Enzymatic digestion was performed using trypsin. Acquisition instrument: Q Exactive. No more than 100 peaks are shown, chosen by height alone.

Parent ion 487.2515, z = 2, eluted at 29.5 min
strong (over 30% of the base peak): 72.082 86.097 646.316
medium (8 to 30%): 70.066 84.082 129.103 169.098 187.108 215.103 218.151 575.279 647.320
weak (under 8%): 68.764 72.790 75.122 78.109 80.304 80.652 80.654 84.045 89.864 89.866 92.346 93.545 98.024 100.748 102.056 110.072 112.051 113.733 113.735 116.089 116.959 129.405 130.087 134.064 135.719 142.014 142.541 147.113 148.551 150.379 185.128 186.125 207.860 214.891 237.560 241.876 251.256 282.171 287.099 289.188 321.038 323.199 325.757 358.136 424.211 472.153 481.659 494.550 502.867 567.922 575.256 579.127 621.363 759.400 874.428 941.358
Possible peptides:
1) VDIAGNDAAK - 99%
Mods: none
Molecular formula: C40H68N12O16
Precursor error: +0.8 ppm
Share of listed intensity explained: 66%
Cleavages seen: 7 of 9
Observed mass: 972.488 Da
Order not shown by the fragments: G5-D7
Peaks accounted for: 72.082 Imm-V | 84.082 Imm-K-NH3 | 86.097 Imm-L/I | 129.103 y1-H2O | 130.087 y1-NH3 | 147.113 y1 | 185.128 internal-IA | 187.108 a2 | 215.103 b2 | 218.151 y2 | 287.099 internal-GND | 289.188 y3 | 358.136 internal-AGND | 575.279 y6 | 646.316 y7 | 647.320 y7 M+1 | 759.400 y8 | 874.428 y9